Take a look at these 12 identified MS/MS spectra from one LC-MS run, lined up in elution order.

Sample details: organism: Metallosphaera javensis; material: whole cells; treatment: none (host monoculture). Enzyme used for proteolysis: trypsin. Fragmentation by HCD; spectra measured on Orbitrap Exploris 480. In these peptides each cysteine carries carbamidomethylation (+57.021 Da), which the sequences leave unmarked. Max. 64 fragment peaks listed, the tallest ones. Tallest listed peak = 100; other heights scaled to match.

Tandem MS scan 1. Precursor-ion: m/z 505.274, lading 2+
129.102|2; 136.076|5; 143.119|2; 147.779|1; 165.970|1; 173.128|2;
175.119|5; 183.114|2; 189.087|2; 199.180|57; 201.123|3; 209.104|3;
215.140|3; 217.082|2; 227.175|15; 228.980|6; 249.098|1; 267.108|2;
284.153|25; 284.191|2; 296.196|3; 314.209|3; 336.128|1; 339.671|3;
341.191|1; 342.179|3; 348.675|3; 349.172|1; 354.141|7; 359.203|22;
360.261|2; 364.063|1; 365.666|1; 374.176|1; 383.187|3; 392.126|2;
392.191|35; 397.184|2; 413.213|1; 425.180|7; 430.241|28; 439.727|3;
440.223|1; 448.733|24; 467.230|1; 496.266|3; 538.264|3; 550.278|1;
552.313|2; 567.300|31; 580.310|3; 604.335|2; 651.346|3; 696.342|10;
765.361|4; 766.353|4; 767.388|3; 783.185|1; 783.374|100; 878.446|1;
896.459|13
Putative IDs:
1. IISEHAPSR	very high
Intensity explained: 91%
Bonds covered: 7 of 8
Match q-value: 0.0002
Matched peaks: y7 783.374; a2 199.180; y7^2 392.191; y5 567.300; y4 430.241; y5^2 284.153; y8^2 448.733; y3 359.203; b2 227.175; y8 896.459; y6 696.342; internal SEHA 425.180; internal SEH 354.141; y1 175.119; y7-H2O 765.361; y7-NH3 766.353; precursor-H2O^2 496.266; y3-NH3 342.179; b3-H2O 296.196; y6-H2O^2 339.671; internal HA 209.104; y6^2 348.675; y8-H2O^2 439.727; b6 651.346; internal IS 201.123; y7-H2O^2 383.187; b3 314.209; b5 580.310; internal SE-CO 189.087; a5 552.313; internal EH 267.108; internal IS-H2O 183.114; internal SE 217.082; internal IS-CO 173.128; y4-NH3 413.213; y8-NH3^2 440.223; internal SEH-H2O 336.128; y5-NH3 550.278; internal EH-H2O 249.098; y3-H2O 341.191; y8-H2O 878.446

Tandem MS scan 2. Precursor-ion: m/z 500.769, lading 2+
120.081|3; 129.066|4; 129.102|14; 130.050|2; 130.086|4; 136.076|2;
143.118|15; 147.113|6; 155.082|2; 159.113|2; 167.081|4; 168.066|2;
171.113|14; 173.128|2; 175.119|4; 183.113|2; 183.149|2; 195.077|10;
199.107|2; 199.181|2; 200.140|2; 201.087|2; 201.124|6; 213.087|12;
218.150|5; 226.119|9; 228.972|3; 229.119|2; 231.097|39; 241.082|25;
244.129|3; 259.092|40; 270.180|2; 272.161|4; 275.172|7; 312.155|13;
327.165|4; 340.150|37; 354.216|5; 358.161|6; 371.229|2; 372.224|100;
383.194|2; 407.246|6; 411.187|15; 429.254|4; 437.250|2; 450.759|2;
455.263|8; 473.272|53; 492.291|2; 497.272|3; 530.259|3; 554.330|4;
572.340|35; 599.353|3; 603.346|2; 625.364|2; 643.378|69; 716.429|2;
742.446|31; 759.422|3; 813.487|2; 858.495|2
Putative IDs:
1. EEVAVTPGAK	very high
Intensity explained: 84%
Bonds covered: 8 of 9
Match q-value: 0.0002
Matched peaks: y4 372.224; y7 643.378; y5 473.272; b2 259.092; a2 231.097; b3-H2O 340.150; y6 572.340; y8 742.446; b2-H2O 241.082; b4-H2O 411.187; internal VA-CO 143.118; internal VA 171.113; y1-H2O 129.102; internal PGA 226.119; y5-H2O 455.263; y3 275.172; b3 358.161; y1 147.113; y2-NH3 201.124; y4-H2O 354.216; y2 218.150; internal TPGA 327.165; internal GA 129.066; y6-H2O 554.330; y1-NH3 130.086; internal AVT 272.161; internal VAVT 371.229; internal PG 155.082; internal TP 199.107; y7-H2O 625.364; internal EV 229.119; internal VAV 270.180; y2-H2O 200.140

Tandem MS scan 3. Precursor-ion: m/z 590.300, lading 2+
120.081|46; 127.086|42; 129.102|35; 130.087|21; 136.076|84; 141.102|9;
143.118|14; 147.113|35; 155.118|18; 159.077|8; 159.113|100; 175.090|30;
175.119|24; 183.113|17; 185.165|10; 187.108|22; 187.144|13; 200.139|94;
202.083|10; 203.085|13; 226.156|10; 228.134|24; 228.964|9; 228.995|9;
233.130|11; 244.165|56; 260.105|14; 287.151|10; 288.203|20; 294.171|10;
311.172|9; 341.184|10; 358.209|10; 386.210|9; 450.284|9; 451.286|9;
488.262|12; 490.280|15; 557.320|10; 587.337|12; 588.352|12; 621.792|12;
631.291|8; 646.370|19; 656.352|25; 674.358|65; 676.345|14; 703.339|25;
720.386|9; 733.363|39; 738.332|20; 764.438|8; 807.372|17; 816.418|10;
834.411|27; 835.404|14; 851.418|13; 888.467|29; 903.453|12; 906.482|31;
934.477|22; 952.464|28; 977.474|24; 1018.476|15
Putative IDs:
1. NITISDEM(+15.99)IK	high
Intensity explained: 22%
Bonds covered: 4 of 9
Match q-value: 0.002
Matched peaks: a2 200.139; y1 147.113; y1-H2O 129.102; y8-CH4SO 888.467; y8 952.464; b2 228.134; y1-NH3 130.087; y6 738.332; y7 851.418; b3-H2O 311.172

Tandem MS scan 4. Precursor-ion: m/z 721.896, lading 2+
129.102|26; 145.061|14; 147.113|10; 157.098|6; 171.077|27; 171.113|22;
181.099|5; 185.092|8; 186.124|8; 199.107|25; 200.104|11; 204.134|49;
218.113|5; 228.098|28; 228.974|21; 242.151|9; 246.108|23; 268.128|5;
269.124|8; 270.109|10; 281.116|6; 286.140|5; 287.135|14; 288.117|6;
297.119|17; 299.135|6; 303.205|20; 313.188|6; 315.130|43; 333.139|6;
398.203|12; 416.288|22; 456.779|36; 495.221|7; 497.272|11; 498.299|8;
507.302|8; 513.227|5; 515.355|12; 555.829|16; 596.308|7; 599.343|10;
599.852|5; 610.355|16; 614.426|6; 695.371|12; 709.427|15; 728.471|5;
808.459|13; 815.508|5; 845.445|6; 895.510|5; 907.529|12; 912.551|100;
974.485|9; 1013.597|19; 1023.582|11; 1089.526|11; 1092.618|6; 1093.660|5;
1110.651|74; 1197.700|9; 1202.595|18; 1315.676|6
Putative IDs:
1. SGTSPTPSNVVLVGK	very high
Intensity explained: 71%
Bonds covered: 13 of 14
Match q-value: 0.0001
Matched peaks: y9 912.551; y11 1110.651; y2 204.134; b4-H2O 315.130; y9^2 456.779; b3-H2O 228.098; y1-H2O 129.102; internal PT 199.107; b3 246.108; internal PT-CO 171.113; y4 416.288; y3 303.205; y10 1013.597; y11^2 555.829; internal PSNVVL 610.355; b2 145.061; y5 515.355; internal PSNV 398.203; internal PSNVV 497.272; y12^2 599.343; y1 147.113; y10-H2O^2 498.299; internal SP 185.092; y2-H2O 186.124; y10^2 507.302; internal PTPSNV 596.308; y6 614.426; b4 333.139; internal VG 157.098; internal PSN 299.135; internal NVV 313.188; y8 815.508; y7 728.471; b6-H2O 513.227; internal TSP-H2O 268.128; a3 218.113; internal PT-H2O 181.099; internal TSP 286.140

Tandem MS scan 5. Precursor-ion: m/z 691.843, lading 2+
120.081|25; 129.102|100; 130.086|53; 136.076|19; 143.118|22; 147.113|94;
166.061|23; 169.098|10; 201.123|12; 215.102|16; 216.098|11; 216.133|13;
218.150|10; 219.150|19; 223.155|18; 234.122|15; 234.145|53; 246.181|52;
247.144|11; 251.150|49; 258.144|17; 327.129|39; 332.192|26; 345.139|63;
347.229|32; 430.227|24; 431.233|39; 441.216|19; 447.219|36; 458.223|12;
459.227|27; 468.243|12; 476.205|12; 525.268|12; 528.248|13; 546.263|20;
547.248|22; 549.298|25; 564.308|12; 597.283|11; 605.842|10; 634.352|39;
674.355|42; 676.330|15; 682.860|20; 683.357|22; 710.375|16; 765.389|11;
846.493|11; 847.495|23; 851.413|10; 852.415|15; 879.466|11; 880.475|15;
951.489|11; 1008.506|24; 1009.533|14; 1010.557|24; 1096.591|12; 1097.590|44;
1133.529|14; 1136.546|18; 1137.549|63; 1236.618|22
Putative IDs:
1. VDSSNGLIEYGTK	high
Intensity explained: 21%
Bonds covered: 6 of 12
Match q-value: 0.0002
Matched peaks: y1-H2O 129.102; y1 147.113; y1-NH3 130.086; imm(Y) 136.076; y6 710.375; b2 215.102; y8 880.475; y4 468.243; y5 597.283

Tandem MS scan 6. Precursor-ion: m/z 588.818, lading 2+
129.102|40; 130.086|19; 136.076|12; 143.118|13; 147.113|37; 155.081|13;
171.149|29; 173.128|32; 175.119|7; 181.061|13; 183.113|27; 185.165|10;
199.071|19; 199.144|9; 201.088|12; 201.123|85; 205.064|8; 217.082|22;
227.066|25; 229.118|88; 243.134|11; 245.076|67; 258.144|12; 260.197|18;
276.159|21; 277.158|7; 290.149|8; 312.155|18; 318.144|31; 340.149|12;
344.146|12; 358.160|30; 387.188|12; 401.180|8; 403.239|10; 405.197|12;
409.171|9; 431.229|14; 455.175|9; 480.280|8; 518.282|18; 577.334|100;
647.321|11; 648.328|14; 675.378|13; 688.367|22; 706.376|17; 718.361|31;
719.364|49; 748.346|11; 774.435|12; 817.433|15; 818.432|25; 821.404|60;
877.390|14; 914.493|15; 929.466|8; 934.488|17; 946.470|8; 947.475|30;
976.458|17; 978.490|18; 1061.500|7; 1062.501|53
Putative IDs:
1. VVGM(+15.99)VTAADAVK	high
Intensity explained: 12%
Bonds covered: 3 of 11
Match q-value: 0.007
Matched peaks: y1-H2O 129.102; y1 147.113; a2 171.149; y1-NH3 130.086; y10 978.490; y10-CH4SO 914.493; y8 774.435; b2 199.144
Probably co-isolated: IDEVAELEEK/2 at m/z 587.80, with b2 229.118; b3 358.160; y3 405.197; y4 518.282; y5 647.321; y6 718.361; y7 817.433; y8 946.470; y9 1061.500

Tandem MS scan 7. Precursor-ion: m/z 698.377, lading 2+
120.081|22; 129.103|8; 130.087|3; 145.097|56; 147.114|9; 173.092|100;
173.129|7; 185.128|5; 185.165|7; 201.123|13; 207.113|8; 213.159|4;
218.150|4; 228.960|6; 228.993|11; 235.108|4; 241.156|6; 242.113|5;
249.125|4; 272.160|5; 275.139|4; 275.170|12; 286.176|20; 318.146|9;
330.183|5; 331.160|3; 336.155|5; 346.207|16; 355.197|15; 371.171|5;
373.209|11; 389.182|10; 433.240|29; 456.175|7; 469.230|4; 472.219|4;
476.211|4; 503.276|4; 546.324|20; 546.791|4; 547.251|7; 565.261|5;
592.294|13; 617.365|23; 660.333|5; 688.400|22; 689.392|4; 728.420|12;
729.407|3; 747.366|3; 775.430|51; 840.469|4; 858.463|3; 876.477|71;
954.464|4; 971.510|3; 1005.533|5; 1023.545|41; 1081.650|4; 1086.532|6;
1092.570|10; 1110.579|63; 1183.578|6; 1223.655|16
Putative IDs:
1. TALSFTSAALSAGAK	very high
Intensity explained: 81%
Bonds covered: 13 of 14
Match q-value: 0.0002
Matched peaks: b2 173.092; y10 876.477; y12 1110.579; a2 145.097; y9 775.430; y11 1023.545; y5 433.240; y7 617.365; y8 688.400; imm(F) 120.081; y6 546.324; b3 286.176; y4 346.207; y13 1223.655; b4-H2O 355.197; y2-NH3 201.123; y3 275.170; b4 373.209; y12-H2O 1092.570; internal SFT-H2O 318.146; y1 147.114; y1-H2O 129.103; internal SF-CO 207.113; internal AL 185.128; y11-H2O 1005.533; internal SFT 336.155; internal ALS 272.160; internal SF 235.108; internal FT 249.125; y11-H2O^2 503.276; y2 218.150; y12-H2O^2 546.791; y10-H2O 858.463; y1-NH3 130.087; internal TSAA 331.160

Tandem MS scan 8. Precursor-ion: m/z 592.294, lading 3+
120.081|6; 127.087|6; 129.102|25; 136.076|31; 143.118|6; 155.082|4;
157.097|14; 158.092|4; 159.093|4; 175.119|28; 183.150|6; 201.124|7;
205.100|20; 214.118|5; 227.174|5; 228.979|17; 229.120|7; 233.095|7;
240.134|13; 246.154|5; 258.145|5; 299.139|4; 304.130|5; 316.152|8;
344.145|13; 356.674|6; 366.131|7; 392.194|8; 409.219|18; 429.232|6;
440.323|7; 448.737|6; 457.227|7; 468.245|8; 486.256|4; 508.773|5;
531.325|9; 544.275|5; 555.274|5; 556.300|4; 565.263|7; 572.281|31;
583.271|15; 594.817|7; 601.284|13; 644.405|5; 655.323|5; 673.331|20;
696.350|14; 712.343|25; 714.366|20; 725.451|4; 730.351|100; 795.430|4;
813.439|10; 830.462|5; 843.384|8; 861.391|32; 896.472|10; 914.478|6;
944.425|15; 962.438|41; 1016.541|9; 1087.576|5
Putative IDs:
1. EKLDDLVTMGTYYAR	very high
Intensity explained: 74%
Bonds covered: 12 of 14
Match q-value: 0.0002
Matched peaks: y6 730.351; y8 962.438; y7 861.391; imm(Y) 136.076; y4 572.281; y1 175.119; y6-H2O 712.343; b6 714.366; y5 673.331; internal TM-CO 205.100; y3 409.219; y8-H2O 944.425; b5-H2O 583.271; b6-H2O 696.350; b5 601.284; internal LDD 344.145; b2-H2O 240.134; b7 813.439; b8-H2O 896.472; b4-H2O 468.245; y3-NH3 392.194; y7-H2O 843.384; internal VT 201.124; internal LDDL 457.227; internal LD 229.120; internal TM 233.095; internal DLVT 429.232; b8-H2O^2 448.737; y6-H2O^2 356.674; b8 914.478; y5-H2O 655.323; y2 246.154; b2 258.145; b4 486.256; b7-H2O 795.430; y1-NH3 158.092

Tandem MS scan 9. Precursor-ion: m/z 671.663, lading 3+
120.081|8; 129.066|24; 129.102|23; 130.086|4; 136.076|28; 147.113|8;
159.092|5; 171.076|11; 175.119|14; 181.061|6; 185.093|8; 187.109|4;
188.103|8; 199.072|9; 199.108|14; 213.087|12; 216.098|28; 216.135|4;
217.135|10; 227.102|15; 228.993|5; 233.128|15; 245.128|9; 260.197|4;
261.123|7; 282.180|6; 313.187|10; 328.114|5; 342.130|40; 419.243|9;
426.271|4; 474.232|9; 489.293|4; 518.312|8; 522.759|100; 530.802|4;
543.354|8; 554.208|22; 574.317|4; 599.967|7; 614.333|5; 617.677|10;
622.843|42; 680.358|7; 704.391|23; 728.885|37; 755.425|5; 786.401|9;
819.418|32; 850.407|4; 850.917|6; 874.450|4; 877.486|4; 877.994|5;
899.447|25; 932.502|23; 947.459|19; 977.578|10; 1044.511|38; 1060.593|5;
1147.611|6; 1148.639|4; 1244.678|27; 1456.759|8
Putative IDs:
1. TNPEDPDPSKIDWVMLR	very high
Intensity explained: 57%
Bonds covered: 14 of 16
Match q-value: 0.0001
Matched peaks: y10^2 622.843; internal PED 342.130; y12^2 728.885; y6 819.418; b2 216.098; y10 1244.678; y15^2 899.447; y5 704.391; y7 932.502; internal PEDPD 554.208; y16-H2O^2 947.459; internal PE 227.102; internal PE-CO 199.108; y1 175.119; internal DP 213.087; internal PSK 313.187; y13^2 786.401; y3 419.243; b2-NH3 199.072; a2 188.103; y4 518.312; y12 1456.759; internal PS 185.093; y11^2 680.358; y15^3 599.967; y14^2 850.917; y10-NH3^2 614.333; internal DPD 328.114; y8 1060.593; imm(W) 159.092; y8^2 530.802; internal SK 216.135; internal PSKI 426.271; y9^2 574.317

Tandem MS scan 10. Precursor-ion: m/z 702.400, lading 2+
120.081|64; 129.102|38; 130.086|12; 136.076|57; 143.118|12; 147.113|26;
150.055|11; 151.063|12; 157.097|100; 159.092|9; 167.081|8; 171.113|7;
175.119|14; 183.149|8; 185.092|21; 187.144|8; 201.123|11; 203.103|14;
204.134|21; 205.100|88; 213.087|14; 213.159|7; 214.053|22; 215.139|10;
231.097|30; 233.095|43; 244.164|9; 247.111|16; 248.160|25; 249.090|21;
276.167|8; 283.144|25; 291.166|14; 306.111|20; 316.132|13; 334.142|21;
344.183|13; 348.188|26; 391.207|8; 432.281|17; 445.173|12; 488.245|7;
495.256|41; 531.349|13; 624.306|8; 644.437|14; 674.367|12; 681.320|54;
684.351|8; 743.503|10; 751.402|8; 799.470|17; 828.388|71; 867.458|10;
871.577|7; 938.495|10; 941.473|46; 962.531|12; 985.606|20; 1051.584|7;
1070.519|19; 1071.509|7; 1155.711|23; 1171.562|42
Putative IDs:
1. TM(+15.99)GLNQVIVAITK	very high
Intensity explained: 19%
Bonds covered: 9 of 12
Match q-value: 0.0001
Matched peaks: y1-H2O 129.102; y1 147.113; y2 248.160; y11 1155.711; b2-CH4SO 185.092; b2 249.090; y9 985.606; b3 306.111; y4 432.281; y6 644.437; y5 531.349; y1-NH3 130.086; y7 743.503
Probably co-isolated: TMTELFGEFGSGK/2 at m/z 702.33, with y2 204.134; b2 233.095; y3 291.166; b3 334.142; y4 348.188; y5 495.256; y7 681.320; y8 828.388; y9 941.473; y10 1070.519; y11 1171.562

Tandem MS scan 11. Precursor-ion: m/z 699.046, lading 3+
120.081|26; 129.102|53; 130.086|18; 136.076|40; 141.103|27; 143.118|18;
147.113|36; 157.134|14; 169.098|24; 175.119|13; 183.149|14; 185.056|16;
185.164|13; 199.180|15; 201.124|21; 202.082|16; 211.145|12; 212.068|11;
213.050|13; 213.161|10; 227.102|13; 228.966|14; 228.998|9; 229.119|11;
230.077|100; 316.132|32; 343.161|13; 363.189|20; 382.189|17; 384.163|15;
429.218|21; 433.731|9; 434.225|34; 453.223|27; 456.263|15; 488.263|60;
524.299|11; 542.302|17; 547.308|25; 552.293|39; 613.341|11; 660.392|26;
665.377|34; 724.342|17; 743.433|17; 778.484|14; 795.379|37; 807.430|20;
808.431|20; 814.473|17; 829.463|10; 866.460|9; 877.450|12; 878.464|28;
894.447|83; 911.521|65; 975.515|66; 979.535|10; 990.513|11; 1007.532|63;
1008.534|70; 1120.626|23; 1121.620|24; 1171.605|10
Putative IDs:
1. DNIPFHAVILPAM(+15.99)LLASEK	very high
Intensity explained: 83%
Bonds covered: 14 of 18
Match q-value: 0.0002
Matched peaks: b2 230.077; b8 894.447; b9 iso1 1008.534; y9 975.515; y9-CH4SO 911.521; b9 1007.532; y9^2 488.263; y1-H2O 129.102; b10-NH3^2 552.293; b7 795.379; y1 147.113; y4 434.225; internal PFHAVI 665.377; internal PAM(+15.99) 316.132; y8 878.464; internal PA-CO 141.103; internal PFHA 453.223; imm(F) 120.081; y6 660.392; y5 547.308; b10 iso1 1121.620; internal PA 169.098; b10 1120.626; internal LPAM(+15.99) 429.218; y7 iso1 808.431; y7 807.430; y3 363.189; y1-NH3 130.086; internal PAM(+15.99)LL 542.302; y8-CH4SO 814.473; y7-CH4SO 743.433; b6 724.342; internal PFH 382.189; a2 202.082; y9-CH4SO^2 456.263; internal IP-CO 183.149; internal VI-CO 185.164; b3 343.161; b2-NH3 213.050; internal IP 211.145; b9-NH3 990.513; internal PAM(+15.99)LLA 613.341; b2-H2O 212.068; a9 979.535; internal VI 213.161

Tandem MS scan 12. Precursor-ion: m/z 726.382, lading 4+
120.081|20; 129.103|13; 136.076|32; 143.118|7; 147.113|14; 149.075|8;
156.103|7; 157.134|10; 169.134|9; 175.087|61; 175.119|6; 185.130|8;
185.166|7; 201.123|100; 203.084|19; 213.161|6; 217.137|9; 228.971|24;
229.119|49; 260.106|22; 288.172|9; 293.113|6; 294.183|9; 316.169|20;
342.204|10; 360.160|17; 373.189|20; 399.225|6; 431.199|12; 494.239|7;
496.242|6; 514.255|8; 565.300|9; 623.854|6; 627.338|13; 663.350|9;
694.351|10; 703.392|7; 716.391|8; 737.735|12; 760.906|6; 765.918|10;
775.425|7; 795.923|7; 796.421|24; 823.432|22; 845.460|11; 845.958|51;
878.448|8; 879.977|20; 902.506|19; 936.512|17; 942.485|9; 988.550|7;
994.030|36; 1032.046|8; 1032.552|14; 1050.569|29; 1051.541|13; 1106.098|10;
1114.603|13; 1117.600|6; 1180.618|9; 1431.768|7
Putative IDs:
1. DIMALMQLDLLDVADKEGRPLPYSAK	very high
Intensity explained: 56%
Bonds covered: 16 of 25
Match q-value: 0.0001
Matched peaks: a2 201.123; b2 229.119; y18^2 994.030; imm(Y) 136.076; y19^2 1050.569; y15^2 823.432; internal MQ 260.106; internal LMQ 373.189; internal IMA 316.169; y16^2 879.977; internal MA 203.084; y17^2 936.512; b3 360.160; y1 147.113; y1-H2O 129.103; y20^2 1114.603; b4 431.199; y14^2 765.918; internal AL-CO 157.134; internal LDL 342.204; y20-NH3^2 1106.098; y5 565.300; internal AL 185.130; y13^2 716.391; y9 988.550; y7 775.425; y13 1431.768; internal LDVA 399.225; y10 1117.600